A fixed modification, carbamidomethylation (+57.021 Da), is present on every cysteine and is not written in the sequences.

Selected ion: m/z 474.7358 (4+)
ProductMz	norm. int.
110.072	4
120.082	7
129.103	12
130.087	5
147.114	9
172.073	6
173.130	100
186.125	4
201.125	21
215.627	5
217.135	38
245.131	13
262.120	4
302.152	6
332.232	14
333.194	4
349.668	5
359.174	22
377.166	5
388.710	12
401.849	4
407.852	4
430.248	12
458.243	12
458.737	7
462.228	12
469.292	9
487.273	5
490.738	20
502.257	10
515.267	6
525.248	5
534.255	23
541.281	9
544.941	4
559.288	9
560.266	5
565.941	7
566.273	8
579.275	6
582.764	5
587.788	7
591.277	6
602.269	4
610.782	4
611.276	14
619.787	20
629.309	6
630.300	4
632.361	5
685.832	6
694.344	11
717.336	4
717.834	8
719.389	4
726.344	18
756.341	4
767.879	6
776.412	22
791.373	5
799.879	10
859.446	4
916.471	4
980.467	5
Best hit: SLPFGGVGNSGM[+15.9949]GSYHGKK
How sure: very high, 99%
Formula: C82H126N24O26S
Precursor mass error: +7.6 ppm
Explained intensity: 88%
Protein's organism: Homo sapiens
Explained peaks: 173.130 -> a2; 217.135 -> internal PF-CO; 534.255 -> y10²⁺; 359.174 -> internal PFGG; 776.412 -> y7; 201.125 -> b2; 619.787 -> y12²⁺; 490.738 -> y9²⁺; 726.344 -> y15²⁺; 611.276 -> y12-NH3²⁺; 332.232 -> y3; 245.131 -> internal PF; 462.228 -> y8²⁺; 388.710 -> y7²⁺; 129.103 -> y1-H2O; 458.243 -> internal PFGGV; 694.344 -> y15-CH4SO²⁺; 799.879 -> y16²⁺; 502.257 -> y10-CH4SO²⁺; 559.288 -> b6; 469.292 -> y4; 541.281 -> b6-H2O; 147.114 -> y1; 717.834 -> y15-NH3²⁺; 566.273 -> y17³⁺ isotope; 458.737 -> y9-CH4SO²⁺; 120.082 -> imm F; 587.788 -> y12-CH4SO²⁺; 565.941 -> y17³⁺; 591.277 -> y11²⁺; 172.073 -> internal GN; 302.152 -> internal PFG; 515.267 -> internal PFGGVG; 767.879 -> y16-CH4SO²⁺; 525.248 -> y10-H2O²⁺; 791.373 -> y16-NH3²⁺; 632.361 -> y5; 130.087 -> y1-NH3; 980.467 -> y9; 582.764 -> y11-NH3²⁺; 717.336 -> y15-H2O²⁺; 610.782 -> y12-H2O²⁺; 262.120 -> internal FGG; 186.125 -> internal GK; 719.389 -> y6; 916.471 -> y9-CH4SO; 110.072 -> imm H; 859.446 -> y8-CH4SO

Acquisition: The sample was prepared from Homo sapiens. Frag. method: HCD.